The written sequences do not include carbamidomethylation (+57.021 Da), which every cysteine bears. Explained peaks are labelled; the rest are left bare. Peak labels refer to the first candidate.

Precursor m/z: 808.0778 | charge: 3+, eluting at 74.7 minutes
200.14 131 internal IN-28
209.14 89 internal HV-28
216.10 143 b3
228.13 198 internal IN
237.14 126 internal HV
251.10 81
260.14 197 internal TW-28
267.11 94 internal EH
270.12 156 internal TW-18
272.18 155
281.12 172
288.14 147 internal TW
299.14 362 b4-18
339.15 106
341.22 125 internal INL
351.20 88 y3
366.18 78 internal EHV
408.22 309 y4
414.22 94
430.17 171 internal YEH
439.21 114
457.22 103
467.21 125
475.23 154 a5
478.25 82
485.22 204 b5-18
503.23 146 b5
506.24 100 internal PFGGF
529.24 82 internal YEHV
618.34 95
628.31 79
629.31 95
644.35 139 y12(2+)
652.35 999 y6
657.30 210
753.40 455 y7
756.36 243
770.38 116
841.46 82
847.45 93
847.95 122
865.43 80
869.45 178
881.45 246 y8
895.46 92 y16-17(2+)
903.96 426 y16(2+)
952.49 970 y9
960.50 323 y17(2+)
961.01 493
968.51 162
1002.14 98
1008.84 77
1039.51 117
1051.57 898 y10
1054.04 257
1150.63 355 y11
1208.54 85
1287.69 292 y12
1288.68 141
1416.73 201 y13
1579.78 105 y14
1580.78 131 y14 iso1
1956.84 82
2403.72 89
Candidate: AGSTWINLYEHVVAQTPFGGFK
How sure: secure
Also possible: n/a
PTMs: none | Calculated monoisotopic mass: 2421.2117 Da | Bond coverage: 14 of 21 | Protein's organism: Galleria mellonella | Precursor neutral mass: 2421.212 Da | Residues the ladder does not order: A1-S3, T4-W5, N7-L8, P17-F18, G20-K22

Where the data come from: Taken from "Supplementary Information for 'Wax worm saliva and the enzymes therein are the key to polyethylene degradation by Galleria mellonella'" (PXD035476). Organism of origin: Galleria mellonella. Recorded for this sample: material: saliva; time: larva; medium: beeswax. Digestion enzyme: trypsin. Recorded on Q Exactive HF.